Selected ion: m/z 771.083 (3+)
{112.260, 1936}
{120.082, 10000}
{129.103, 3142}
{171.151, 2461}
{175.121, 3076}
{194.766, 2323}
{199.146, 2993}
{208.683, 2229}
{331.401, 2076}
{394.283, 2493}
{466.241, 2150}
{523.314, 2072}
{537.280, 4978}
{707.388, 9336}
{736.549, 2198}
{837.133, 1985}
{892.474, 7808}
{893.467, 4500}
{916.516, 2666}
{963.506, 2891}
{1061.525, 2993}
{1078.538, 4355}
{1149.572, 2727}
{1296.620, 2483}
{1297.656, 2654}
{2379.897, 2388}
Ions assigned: imm. F at 120.082, a2 at 171.151, y1 at 175.121, b2 at 199.146, y3 at 466.241, b6-H2O at 523.314, y4 at 537.280, y6 at 707.388, y8 at 892.474, b9 at 916.516, y9 at 963.506, y10-NH3 at 1061.525, y10 at 1078.538, y11 at 1149.572, y12 at 1296.620
Candidate: VVTLGAIFDVFADAGQGLAQYR [very high, 99%]
Modifications: none
Theoretical neutral mass: 2310.2008 Da
Explained intensity: 69%
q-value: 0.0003
Measured neutral mass: 2310.227 Da
Residues the ladder does not order: T3-D9, G15-Q16, G17-L18, Q20-Y21

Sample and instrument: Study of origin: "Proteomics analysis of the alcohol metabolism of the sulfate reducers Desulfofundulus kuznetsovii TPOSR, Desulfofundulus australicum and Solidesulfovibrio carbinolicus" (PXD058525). Sample details: material: cells; genotype: wild type; treatment: electron donor: methanol; dose: 20 mM; medium: sulfate basal medium with cobalt and vitamin B12; time: mid-exponential phase. The protein sample was treated with trypsin for digestion. The instrument in this experiment was Orbitrap Exploris 480; ions were fragmented by HCD.